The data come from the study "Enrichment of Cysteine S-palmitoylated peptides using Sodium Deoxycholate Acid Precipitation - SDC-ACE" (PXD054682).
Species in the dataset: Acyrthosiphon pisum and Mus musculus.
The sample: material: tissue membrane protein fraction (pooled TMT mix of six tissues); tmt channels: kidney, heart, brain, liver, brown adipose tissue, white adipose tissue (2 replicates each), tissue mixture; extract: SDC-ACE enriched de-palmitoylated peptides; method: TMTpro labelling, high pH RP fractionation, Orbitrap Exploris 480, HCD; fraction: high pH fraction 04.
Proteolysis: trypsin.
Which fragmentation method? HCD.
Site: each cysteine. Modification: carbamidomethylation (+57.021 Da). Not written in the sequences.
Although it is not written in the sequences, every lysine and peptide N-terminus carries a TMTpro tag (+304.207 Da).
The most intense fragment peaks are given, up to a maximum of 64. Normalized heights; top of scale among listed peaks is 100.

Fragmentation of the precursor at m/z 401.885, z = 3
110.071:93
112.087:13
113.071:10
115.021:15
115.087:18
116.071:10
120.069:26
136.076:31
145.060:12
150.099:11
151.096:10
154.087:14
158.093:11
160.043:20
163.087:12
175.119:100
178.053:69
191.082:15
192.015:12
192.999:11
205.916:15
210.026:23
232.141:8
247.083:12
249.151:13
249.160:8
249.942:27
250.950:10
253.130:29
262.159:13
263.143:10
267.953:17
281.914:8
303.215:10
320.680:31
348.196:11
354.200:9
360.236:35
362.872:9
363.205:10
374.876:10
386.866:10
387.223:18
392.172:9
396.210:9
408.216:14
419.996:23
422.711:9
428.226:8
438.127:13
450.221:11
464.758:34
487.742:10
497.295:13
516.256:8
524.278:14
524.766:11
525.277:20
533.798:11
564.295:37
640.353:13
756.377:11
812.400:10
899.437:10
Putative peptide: SGDTHNIR
Certainty: moderate, 80%
Other contenders: none of these - very low, 20%
Peak annotations: immonium H at 110.071, immonium R-NH3 at 112.087, y1-NH3+ at 158.093, y1+ at 175.119, y5++ at 320.680, p-NH3+++ at 396.210, b3+ at 564.295, y5+ at 640.353, y7+ at 812.400